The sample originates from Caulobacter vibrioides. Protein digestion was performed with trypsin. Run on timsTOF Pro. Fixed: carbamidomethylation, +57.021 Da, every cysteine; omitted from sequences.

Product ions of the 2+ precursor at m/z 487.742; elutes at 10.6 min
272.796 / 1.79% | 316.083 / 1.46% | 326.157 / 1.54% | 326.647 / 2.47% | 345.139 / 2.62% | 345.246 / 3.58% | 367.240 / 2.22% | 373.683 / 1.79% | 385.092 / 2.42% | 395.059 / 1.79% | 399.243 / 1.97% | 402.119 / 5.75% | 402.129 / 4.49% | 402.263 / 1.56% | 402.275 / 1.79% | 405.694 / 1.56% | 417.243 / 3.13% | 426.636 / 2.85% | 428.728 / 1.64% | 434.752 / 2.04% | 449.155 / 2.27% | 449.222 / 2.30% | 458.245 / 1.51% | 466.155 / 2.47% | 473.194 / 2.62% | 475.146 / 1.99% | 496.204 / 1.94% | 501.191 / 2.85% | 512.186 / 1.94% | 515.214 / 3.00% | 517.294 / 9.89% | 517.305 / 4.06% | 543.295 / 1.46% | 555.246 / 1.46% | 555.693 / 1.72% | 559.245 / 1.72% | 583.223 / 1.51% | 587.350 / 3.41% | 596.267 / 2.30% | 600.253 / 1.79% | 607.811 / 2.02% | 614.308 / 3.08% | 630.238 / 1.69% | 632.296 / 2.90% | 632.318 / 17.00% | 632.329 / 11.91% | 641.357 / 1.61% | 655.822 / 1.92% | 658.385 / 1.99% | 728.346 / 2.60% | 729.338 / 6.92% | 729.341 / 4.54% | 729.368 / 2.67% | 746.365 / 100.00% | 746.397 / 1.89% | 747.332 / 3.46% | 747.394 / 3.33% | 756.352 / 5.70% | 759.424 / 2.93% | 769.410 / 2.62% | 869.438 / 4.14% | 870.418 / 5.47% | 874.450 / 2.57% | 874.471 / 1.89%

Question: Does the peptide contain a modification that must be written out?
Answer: None to report.

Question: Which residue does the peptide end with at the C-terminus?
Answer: Lysine [K].

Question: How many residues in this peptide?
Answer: Residue count: 9.

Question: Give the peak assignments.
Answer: y(3) +VVK at 345.246; y(4) +G at 402.275; y(5) +D at 517.294; y(6) +D at 632.329; y(7) +N at 746.365; y(7)²⁺ at 373.683; b(6) at 630.238; y(6)-H2O at 614.308; y(7)-H2O at 728.346; y(7)-NH3 at 729.341

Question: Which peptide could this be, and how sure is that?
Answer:
1. DINDDGVVK | 99%

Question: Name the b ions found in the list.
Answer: b6.